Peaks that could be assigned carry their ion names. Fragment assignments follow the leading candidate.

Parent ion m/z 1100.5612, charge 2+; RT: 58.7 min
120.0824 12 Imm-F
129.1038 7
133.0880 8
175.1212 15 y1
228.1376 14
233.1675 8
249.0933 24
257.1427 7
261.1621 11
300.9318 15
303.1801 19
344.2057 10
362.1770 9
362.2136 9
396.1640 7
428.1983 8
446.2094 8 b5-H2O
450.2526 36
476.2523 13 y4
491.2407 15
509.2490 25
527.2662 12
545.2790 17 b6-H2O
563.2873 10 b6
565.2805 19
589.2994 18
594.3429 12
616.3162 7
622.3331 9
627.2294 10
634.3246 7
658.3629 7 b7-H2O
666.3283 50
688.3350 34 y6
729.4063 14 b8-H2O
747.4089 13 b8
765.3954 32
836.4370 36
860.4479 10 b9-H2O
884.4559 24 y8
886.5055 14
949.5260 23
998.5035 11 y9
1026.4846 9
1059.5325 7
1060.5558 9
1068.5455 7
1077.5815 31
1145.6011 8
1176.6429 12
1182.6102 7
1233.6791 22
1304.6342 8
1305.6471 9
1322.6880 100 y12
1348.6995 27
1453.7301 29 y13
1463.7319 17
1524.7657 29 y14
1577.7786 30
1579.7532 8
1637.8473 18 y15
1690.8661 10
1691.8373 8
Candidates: {"GGFTTVIAMPNLNPVPDTAER": "fairly high"}
Molecular formula: C96H154N26O31S
Explained intensity: 34%
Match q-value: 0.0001
Apparently also in the isolation window: LFTM[Oxidation]INDDGVQLAVTDFGAR (2+, m/z 1100.07): b2 261.16, y3 303.18, b3 362.21, y4 450.25, b4 509.25, y5 565.28, b5 622.33, y6 666.33, y7 765.40, y8 836.44, y9 949.53, y10 1077.58, y12 1233.68, y13 1348.70, y14 1463.73, y15 1577.78, y16 1690.87

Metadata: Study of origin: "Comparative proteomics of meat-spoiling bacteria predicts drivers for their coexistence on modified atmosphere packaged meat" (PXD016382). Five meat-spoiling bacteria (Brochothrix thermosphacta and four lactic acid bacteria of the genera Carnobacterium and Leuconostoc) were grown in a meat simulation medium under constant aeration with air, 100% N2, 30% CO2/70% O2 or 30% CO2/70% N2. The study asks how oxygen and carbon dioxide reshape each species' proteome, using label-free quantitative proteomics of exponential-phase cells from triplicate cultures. Sample conditions: material: bacterial cells; medium: meat simulation medium; time: exponential growth phase. The protease used was trypsin. Note that the data were acquired on Q Exactive HF-X with HCD fragmentation.